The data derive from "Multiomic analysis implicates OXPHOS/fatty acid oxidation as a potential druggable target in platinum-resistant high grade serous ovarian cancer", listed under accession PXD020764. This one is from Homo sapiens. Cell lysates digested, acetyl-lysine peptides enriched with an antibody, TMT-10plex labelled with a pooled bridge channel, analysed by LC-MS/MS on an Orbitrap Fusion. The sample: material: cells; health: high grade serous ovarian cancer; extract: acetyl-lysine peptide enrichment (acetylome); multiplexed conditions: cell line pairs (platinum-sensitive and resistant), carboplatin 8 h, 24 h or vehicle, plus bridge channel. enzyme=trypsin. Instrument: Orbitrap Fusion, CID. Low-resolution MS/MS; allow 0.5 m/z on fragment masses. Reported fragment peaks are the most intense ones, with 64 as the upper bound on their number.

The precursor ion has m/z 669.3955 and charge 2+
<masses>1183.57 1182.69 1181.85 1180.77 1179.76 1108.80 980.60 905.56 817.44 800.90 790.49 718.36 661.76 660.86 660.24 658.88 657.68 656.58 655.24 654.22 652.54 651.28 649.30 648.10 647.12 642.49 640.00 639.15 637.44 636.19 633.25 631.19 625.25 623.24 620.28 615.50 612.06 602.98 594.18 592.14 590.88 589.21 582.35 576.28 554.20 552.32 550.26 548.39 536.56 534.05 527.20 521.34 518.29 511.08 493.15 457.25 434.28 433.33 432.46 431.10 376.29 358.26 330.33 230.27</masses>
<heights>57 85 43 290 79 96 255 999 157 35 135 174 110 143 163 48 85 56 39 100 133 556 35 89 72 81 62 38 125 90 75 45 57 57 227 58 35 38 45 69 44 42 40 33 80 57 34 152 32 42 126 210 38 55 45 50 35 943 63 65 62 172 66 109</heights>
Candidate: [TMT6plex]-QYVK[Acetyl]DGK[TMT6plex]
Assignment confidence: confident, 99%
Lower-ranked matches: nothing close
PTMs: a TMT 6/10/11-plex tag on the N-terminus, acetylation on K4 and a TMT 6/10/11-plex tag on K7
Elemental formula: C55[13C]8H102N12[15N]2O17
Calculated monoisotopic mass: 1336.7756 Da
Intensity explained: 49%
Cleavages seen: 6 of 6
Taxon: Homo sapiens
Precursor neutral mass: 1336.776 Da
Residues whose order the peaks leave open: none
Fragment ions:
a1: 330.33
b1: 358.26
y1: 376.29
y2: 433.33
y2 M+1: 434.28
b2: 521.34
y3: 548.39
b3: 620.28
precursor-H2O++: 660.24
y4: 718.36
b4: 790.49
y5: 817.44
b5: 905.56
y6: 980.60